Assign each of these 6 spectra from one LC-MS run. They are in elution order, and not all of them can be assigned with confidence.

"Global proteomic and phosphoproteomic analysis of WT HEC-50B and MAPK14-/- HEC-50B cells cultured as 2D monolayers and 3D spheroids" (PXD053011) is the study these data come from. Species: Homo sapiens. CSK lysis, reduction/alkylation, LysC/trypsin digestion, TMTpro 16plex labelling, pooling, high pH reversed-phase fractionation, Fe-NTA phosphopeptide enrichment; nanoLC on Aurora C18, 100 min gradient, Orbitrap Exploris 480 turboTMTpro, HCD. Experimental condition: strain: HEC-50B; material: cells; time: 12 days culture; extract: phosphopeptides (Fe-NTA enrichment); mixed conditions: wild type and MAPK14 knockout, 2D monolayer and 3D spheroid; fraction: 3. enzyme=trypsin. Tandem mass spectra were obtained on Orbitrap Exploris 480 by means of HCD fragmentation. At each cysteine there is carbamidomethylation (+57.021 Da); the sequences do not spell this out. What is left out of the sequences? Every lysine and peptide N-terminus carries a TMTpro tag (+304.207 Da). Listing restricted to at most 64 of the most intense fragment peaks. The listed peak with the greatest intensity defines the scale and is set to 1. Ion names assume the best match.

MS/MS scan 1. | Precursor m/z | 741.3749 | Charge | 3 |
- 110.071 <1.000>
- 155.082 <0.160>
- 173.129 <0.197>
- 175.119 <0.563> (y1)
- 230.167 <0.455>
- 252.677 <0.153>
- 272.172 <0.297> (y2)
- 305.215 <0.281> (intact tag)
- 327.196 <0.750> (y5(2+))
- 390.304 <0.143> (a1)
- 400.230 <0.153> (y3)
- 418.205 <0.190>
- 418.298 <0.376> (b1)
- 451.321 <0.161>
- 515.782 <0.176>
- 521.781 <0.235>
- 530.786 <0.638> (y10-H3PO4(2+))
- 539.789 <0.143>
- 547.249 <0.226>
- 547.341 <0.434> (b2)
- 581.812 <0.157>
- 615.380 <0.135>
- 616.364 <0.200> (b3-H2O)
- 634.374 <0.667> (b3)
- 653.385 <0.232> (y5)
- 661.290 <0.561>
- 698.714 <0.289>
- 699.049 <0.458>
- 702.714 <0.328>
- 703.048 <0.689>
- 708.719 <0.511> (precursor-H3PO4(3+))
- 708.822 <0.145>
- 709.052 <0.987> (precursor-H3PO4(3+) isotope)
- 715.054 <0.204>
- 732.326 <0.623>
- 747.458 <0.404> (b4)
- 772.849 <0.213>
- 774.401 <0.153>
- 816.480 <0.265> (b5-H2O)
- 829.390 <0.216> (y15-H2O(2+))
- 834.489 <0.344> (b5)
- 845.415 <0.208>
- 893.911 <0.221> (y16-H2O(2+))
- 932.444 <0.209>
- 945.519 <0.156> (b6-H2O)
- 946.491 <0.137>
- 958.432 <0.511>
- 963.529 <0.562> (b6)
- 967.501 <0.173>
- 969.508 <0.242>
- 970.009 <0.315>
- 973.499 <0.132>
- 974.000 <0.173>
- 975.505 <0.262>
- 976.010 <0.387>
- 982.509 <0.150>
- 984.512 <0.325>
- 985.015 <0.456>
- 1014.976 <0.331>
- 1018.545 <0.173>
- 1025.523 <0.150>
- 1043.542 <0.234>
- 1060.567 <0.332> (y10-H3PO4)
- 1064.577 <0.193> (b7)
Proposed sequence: LESLSETPGPSS[+79.9663]PRQPR (0.95)
Protein's organism: Homo sapiens
Order taken from the database: P8-S12, P13-R14

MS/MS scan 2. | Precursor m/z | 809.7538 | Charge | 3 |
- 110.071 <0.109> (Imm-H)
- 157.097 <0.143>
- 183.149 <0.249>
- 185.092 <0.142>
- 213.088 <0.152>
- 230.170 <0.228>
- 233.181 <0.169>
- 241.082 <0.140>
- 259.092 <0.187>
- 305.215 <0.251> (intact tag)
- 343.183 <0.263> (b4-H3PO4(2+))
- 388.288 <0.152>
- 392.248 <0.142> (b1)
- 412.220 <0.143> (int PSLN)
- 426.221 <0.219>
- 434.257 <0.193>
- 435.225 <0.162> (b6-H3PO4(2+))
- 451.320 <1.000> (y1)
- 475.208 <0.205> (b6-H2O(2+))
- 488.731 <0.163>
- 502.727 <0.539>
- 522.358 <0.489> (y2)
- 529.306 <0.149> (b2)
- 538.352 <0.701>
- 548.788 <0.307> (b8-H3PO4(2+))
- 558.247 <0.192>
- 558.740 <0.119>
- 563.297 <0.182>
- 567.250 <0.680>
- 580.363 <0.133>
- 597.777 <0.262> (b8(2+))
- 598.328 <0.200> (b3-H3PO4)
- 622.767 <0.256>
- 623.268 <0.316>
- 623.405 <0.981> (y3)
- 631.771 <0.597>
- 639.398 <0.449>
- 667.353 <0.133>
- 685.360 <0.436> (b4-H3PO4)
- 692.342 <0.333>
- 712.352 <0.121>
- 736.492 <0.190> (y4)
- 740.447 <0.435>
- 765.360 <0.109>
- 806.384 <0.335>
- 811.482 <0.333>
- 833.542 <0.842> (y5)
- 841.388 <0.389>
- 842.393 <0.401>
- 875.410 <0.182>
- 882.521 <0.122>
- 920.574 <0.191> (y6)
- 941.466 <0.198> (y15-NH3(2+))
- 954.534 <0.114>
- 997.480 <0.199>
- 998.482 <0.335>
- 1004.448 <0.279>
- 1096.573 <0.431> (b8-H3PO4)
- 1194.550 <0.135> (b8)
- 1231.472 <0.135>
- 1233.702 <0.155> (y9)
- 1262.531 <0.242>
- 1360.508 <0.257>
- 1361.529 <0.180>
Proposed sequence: SHS[+79.9663]SPSLNPDTSPITAK (0.50) / SHSS[+79.9663]PSLNPDTSPITAK (0.45)
Protein's organism: Homo sapiens

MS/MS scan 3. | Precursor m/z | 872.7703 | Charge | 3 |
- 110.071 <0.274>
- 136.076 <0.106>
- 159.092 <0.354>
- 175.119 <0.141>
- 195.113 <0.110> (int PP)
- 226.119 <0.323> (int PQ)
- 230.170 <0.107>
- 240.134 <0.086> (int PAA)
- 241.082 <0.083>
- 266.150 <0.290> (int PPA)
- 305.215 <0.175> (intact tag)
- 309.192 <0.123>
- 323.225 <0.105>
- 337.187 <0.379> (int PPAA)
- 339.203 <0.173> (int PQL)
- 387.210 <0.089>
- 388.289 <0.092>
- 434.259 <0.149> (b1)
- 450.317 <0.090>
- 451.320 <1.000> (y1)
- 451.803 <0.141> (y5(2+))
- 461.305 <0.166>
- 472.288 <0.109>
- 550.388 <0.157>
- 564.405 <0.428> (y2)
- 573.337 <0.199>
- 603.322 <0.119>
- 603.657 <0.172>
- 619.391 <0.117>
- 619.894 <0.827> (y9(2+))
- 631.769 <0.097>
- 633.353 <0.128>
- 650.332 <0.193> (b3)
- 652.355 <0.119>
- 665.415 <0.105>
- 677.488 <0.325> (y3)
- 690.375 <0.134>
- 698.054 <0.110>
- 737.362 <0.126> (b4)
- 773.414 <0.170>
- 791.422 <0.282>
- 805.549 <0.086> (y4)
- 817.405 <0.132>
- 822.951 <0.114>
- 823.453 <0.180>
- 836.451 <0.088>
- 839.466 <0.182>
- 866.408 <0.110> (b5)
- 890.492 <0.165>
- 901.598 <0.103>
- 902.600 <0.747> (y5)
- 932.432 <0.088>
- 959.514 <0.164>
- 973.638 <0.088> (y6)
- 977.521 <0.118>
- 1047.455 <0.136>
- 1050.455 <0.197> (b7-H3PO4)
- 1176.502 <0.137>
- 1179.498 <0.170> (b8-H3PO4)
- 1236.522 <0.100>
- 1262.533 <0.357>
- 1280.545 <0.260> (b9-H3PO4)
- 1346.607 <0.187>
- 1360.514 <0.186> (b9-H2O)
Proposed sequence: ESESES[+79.9663]DETPPAAPQLIK (0.98)
Protein's organism: Homo sapiens
Order taken from the database: S2-E3, S6-T9, P10-A12

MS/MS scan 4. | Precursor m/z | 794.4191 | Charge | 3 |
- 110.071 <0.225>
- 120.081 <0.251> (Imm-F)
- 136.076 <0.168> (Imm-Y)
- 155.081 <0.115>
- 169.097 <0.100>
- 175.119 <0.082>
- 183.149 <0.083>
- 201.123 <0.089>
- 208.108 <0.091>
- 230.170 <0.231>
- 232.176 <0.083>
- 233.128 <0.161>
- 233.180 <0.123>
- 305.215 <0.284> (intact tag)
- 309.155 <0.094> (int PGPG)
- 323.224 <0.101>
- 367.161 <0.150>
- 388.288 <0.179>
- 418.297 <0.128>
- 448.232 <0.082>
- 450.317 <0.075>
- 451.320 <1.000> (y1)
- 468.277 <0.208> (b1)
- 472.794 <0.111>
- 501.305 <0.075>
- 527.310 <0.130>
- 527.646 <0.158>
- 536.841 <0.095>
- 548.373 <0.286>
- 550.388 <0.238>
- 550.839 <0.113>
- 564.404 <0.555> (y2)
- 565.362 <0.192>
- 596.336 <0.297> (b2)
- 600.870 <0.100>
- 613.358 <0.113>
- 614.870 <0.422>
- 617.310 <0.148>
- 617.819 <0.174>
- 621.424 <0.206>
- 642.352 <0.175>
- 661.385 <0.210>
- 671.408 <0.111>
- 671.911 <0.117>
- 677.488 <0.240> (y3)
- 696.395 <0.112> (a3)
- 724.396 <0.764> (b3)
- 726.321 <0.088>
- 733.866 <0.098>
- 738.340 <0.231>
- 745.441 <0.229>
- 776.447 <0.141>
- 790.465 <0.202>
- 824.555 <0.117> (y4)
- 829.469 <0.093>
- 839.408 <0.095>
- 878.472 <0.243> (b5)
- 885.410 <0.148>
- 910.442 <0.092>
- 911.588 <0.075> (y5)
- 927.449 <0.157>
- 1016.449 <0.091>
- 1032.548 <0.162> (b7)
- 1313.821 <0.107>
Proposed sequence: YQQPGPGSS[+79.9663]PSSFLLK (0.75) / YQQPGPGSSPS[+79.9663]SFLLK (0.15) / YQQPGPGS[+79.9663]SPSSFLLK (0.10)
Protein's organism: Homo sapiens

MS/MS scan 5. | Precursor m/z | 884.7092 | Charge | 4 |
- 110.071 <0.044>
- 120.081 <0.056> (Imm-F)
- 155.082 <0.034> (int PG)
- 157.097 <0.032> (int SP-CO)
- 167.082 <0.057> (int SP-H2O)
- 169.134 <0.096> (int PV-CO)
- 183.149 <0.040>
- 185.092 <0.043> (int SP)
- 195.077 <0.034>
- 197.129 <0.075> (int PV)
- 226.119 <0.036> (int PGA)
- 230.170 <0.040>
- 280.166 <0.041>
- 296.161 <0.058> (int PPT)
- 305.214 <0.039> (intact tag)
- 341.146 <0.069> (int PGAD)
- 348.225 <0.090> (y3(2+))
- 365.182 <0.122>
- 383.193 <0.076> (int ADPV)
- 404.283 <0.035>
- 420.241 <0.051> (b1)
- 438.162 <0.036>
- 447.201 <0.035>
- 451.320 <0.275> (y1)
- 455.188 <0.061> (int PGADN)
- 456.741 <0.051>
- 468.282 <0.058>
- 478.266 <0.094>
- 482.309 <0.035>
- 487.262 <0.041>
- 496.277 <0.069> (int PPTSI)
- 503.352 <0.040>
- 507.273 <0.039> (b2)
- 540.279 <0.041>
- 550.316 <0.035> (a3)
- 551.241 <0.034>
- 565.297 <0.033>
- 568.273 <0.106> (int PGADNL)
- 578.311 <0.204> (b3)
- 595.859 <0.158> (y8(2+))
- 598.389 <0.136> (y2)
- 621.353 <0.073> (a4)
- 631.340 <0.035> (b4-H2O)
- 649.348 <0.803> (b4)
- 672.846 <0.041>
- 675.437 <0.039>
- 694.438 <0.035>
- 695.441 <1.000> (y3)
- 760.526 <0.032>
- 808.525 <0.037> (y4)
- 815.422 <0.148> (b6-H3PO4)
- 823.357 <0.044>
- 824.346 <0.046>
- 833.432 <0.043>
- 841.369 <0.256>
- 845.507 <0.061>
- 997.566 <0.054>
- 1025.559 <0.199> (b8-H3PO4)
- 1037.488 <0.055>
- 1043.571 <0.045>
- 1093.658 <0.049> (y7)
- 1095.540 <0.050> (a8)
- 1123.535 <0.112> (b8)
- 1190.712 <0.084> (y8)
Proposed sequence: DSAAPS[+79.9663]PIPGADNLSADPVVSPPTSIPFK (0.75) / DSAAPSPIPGADNLSADPVVS[+79.9663]PPTSIPFK (0.10) / other (0.15)
Protein's organism: Homo sapiens

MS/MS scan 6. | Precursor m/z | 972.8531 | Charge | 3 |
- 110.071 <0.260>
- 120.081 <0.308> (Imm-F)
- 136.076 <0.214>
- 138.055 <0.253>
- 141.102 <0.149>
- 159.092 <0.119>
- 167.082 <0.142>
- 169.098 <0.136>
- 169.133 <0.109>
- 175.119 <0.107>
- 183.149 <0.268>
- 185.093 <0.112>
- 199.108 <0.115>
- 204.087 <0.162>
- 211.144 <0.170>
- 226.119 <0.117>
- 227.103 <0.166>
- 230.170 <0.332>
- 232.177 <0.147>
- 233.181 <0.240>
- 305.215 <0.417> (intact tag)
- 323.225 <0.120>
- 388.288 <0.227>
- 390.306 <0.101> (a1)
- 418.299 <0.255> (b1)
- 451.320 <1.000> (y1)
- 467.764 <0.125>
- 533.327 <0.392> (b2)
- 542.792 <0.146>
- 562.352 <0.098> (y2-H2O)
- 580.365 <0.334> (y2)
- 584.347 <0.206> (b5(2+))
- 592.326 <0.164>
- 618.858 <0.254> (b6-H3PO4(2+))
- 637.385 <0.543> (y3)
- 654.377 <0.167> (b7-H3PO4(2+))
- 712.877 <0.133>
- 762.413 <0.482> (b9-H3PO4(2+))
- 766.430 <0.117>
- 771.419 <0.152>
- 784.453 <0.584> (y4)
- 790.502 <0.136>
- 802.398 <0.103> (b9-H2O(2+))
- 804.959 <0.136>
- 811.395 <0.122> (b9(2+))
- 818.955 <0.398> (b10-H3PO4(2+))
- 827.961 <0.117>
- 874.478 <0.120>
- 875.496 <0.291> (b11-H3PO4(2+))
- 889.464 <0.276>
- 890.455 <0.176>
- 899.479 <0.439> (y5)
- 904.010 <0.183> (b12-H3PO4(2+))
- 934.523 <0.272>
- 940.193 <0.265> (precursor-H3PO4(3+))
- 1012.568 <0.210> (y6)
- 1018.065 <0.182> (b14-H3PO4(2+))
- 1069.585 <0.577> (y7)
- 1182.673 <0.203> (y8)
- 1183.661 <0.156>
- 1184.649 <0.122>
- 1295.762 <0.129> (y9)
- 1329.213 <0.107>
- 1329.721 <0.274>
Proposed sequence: IDSKDS[+79.9663]ASELLGLDFGEK (0.98)
Protein's organism: Homo sapiens
Order taken from the database: S3-D5, S6-E9